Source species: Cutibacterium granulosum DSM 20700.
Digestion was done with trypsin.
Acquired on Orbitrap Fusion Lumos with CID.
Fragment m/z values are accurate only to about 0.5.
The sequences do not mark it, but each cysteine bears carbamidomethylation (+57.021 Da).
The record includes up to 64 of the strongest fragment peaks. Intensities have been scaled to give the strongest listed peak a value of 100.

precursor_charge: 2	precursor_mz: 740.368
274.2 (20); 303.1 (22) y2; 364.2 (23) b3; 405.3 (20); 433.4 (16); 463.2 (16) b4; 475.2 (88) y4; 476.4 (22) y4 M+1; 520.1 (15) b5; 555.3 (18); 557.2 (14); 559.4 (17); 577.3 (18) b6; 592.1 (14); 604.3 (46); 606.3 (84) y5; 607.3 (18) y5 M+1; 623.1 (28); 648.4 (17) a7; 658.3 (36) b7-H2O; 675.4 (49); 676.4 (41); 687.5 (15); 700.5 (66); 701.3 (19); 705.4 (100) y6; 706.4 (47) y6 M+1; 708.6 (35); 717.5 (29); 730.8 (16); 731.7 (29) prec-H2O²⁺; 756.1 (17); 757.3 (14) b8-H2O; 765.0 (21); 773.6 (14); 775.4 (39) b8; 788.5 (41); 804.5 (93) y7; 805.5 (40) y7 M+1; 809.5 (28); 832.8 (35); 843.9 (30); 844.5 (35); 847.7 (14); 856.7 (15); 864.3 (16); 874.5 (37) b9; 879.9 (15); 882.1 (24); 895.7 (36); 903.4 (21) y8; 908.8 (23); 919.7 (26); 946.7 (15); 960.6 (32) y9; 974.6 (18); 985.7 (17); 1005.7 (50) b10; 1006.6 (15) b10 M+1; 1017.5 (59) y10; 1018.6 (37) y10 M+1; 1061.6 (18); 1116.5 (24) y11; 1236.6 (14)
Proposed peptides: {"SFEVGGVVVMGDQR": "99%"}
Modifications: none; Theoretical neutral mass: 1478.7188 Da; Explained intensity: 52%; Cleavages seen: 9 of 13; Source protein: Riboflavin biosynthesis protein (L860_02945, A0A9X5LVI3); Protein positions: 204-217; Protein's organism: Cutibacterium granulosum; Stretches of unproven order: S1-E3, G11-D12, Q13-R14